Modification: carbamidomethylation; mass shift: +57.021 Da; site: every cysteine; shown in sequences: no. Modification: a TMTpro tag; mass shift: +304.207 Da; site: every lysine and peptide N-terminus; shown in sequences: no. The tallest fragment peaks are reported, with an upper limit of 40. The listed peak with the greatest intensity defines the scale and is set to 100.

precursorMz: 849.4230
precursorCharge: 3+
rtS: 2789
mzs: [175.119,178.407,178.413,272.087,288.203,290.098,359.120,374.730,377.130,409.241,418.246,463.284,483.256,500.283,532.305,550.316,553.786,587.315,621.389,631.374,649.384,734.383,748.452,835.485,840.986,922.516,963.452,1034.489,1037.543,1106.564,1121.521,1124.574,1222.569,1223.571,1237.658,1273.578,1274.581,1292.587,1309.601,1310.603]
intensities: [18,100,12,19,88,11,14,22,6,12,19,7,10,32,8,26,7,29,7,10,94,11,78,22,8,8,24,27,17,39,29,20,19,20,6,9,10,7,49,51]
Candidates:
1) SASVVSSDSISTSADNFSPDLR	99%
Mods: only the fixed ones | Share of listed intensity explained: 78% | Protein match: Phosphatidylinositol-3,5-bisphosphate 3-phosphatase MTMR2 (MTMR2, Q13614) | Species: Homo sapiens | Measured neutral mass: 2545.247 Da
Peak labels: 175.119: y1, 288.203: y2, 500.283: y4, 587.315: y5, 734.383: y6, 963.452: y8, 1034.489: y9, 1121.521: y10, 1222.569: y11, 1309.601: y12, 463.284: b2, 550.316: b3, 649.384: b4, 748.452: b5, 835.485: b6, 922.516: b7, 1037.543: b8, 1124.574: b9, 1237.658: b10, 483.256: y4-NH3, 532.305: b3-H2O, 631.374: b4-H2O, 1106.564: b9-H2O, 621.389: a4, 272.087: internal SSD-H2O, 290.098: internal SSD, 377.130: internal SSDS, 1223.571: y11 iso1, 1310.603: y12 iso1

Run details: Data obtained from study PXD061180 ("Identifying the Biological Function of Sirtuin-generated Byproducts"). Sample organism: Homo sapiens. The sample: strain: HCT116; material: cell lysate; extract: soluble fraction after 48-58 °C heat gradient; multiplexed treatments: water control, O-acetyl-ADP-ribose, ADP-ribose, nicotinamide, NAD, AMP (1 mM each). The protease here was trypsin. Peptides were fragmented with HCD and the spectra were recorded on Orbitrap Fusion Lumos.